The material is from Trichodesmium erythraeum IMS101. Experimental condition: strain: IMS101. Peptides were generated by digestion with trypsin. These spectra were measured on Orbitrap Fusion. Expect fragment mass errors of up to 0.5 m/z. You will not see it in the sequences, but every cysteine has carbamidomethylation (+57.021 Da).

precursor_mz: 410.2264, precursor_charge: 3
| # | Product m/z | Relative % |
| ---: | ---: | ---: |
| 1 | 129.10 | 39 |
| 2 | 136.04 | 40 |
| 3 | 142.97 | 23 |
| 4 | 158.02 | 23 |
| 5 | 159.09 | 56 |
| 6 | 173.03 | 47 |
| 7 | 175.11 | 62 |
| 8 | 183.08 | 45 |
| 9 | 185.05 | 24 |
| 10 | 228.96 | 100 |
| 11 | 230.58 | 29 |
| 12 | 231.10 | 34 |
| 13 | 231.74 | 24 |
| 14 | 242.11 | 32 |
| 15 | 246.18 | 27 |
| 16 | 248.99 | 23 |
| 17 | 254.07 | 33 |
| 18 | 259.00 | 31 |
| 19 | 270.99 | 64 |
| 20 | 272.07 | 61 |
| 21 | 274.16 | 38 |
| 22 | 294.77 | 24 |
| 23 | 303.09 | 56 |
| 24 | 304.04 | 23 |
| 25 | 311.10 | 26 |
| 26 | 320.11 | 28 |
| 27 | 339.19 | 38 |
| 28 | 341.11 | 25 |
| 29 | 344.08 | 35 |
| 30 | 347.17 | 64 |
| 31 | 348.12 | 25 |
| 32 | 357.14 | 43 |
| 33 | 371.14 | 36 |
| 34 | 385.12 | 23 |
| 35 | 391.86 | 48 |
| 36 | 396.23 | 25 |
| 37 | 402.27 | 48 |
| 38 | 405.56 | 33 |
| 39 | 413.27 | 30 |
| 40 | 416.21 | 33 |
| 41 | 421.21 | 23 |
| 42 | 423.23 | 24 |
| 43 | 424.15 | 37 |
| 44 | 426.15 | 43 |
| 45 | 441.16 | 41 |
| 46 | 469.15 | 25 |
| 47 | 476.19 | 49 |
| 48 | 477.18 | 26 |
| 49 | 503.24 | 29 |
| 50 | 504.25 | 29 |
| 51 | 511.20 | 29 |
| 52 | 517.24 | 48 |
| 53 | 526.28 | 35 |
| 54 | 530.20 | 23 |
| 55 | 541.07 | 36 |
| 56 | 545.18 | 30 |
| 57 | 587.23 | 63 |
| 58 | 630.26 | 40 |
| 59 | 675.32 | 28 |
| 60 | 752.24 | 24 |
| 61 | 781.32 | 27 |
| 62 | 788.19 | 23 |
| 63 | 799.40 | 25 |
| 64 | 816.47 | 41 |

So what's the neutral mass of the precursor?
The calculation (m/z − 1.00728) × 3 returns 1227.657 Da.

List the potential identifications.
- QAAGIIAQEATR	0.99

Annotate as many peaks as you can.
ion	m/z
y1	175.11
y3	347.17
y4	476.19
y6	675.32
b5	441.16
y1-NH3	158.02
b4-NH3	311.10
b5-H2O	423.23

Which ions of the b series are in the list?
b5.